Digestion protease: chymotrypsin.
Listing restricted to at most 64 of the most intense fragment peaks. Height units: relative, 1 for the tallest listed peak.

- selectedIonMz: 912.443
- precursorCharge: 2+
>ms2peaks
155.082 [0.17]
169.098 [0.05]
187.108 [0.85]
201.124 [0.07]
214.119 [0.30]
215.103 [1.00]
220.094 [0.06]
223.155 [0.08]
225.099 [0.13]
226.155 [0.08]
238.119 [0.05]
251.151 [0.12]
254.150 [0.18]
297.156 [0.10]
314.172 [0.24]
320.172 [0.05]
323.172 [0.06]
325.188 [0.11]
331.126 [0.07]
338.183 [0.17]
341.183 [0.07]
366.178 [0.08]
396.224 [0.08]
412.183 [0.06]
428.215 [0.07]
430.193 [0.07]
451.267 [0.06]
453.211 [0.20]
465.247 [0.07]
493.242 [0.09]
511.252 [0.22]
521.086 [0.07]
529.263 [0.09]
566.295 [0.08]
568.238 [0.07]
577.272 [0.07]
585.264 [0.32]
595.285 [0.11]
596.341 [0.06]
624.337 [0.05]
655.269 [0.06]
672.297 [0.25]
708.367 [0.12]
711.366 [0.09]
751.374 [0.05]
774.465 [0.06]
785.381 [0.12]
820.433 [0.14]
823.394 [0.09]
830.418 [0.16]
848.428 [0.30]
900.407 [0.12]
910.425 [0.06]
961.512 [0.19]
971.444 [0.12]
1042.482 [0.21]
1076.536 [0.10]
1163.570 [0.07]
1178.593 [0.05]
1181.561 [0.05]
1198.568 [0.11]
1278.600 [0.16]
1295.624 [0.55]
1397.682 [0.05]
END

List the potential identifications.
1) DVVNTPGVAADLSHIDSN 0.99

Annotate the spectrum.
220.094: y2
585.264: y5
672.297: y6
785.381: y7
900.407: y8
971.444: y9
1042.482: y10
1198.568: y12
1295.624: y13
215.103: b2
314.172: b3
428.215: b4
529.263: b5
430.193: y4-H2O
568.238: y5-NH3
655.269: y6-NH3
1278.600: y13-NH3
511.252: b5-H2O
187.108: a2
155.082: internal-PG
201.124: internal-LS
214.119: internal-VN
223.155: internal-HI-CO
225.099: internal-SH
251.151: internal-HI
254.150: internal-PGV
320.172: internal-LSH-H2O
325.188: internal-PGVA
338.183: internal-LSH
366.178: internal-HID
396.224: internal-PGVAA
451.267: internal-LSHI
453.211: internal-DLSH

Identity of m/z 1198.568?
The ion y12 gives the peak at m/z 1198.568; it corresponds to the last 12 residues (GVAADLSHIDSN), charge 1+.

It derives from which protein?
Malate dehydrogenase, mitochondrial (mdh-2, O02640), residues 61 to 78.

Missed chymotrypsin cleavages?
The chain stayed uncut after L12, which makes 1.

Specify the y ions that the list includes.
y2, y5, y6, y7, y8, y9, y10, y12 and y13.